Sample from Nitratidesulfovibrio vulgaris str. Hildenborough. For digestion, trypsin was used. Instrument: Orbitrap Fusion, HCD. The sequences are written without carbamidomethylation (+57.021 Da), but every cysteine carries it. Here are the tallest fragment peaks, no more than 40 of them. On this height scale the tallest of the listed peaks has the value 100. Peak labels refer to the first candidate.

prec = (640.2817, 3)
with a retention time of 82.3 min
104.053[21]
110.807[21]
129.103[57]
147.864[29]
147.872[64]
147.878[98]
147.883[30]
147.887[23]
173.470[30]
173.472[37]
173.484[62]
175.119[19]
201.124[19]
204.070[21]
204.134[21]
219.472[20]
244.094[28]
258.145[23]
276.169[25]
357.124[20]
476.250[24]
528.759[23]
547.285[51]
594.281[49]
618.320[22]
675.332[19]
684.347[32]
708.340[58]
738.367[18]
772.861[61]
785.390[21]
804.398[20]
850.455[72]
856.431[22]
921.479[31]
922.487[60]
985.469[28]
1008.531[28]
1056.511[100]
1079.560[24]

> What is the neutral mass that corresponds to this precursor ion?
Evaluating 3 × (m/z − 1.00728) gives 1917.823 Da.

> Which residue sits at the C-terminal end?
The residue is arginine (R).

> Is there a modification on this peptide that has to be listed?
Negative.

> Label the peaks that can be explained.
175.119 -> y1 +R, 276.169 -> y2 +T, 476.250 -> y4 +AE, 547.285 -> y5 +A, 684.347 -> y6 +H, 785.390 -> y7 +T, 856.431 -> y8 +A, 985.469 -> y9 +E, 1056.511 -> y10 +A, 528.759 -> y10++, 594.281 -> y11++ +M, 708.340 -> y13++ +DL, 772.861 -> y14++ +E, 244.094 -> b2 +EN, 357.124 -> b3-H2O, 104.053 -> immonium M

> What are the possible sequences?
ENMEDLMAEATHAAETR
Assignment confidence: very high

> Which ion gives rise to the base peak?
The ion observed at m/z 1056.511 is y10. It represents the last 10 residues (AEATHAAETR), charge 1+.